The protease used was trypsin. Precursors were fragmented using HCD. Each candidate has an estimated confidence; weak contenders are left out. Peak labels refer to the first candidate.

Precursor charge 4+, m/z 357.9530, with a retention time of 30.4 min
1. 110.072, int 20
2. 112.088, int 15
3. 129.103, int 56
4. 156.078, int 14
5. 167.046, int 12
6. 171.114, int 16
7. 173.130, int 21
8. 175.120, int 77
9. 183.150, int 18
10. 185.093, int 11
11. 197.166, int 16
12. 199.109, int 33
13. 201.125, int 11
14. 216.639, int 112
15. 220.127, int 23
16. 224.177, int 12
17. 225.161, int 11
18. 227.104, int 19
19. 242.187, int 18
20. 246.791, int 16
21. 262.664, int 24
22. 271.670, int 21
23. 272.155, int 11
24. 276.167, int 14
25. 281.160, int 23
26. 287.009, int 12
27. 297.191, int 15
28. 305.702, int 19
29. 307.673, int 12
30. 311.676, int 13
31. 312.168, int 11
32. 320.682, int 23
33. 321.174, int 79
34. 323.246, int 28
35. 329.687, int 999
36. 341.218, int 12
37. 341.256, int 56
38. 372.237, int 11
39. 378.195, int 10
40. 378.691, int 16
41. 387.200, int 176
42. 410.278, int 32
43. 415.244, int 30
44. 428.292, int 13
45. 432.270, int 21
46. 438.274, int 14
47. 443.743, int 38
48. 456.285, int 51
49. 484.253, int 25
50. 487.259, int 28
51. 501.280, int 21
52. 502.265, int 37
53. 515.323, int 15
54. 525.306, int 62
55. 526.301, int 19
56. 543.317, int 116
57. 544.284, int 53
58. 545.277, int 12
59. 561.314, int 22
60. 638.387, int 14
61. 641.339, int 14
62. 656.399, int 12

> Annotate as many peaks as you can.
175.120  y1
432.270  y3
216.639  y3 2+
561.314  y4
281.160  y4 2+
329.687  y5 2+
220.127  y5 3+
387.200  y6 2+
443.743  y7 2+
487.259  y8 2+
242.187  b2
341.256  b3
456.285  b4
543.317  b5
656.399  b6
415.244  y3-NH3
544.284  y4-NH3
272.155  y4-H2O 2+
641.339  y5-NH3
320.682  y5-H2O 2+
321.174  y5-NH3 2+
378.195  y6-H2O 2+
378.691  y6-NH3 2+
224.177  b2-H2O
225.161  b2-NH3
323.246  b3-H2O
438.274  b4-H2O
525.306  b5-H2O
638.387  b6-H2O
428.292  a4
515.323  a5
173.130  internal SL-CO
199.109  internal PE-CO
201.125  internal SL
227.104  internal PE
484.253  internal PETR
112.088  imm R-NH3

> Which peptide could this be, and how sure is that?
* KLVDSLDPETRR (high)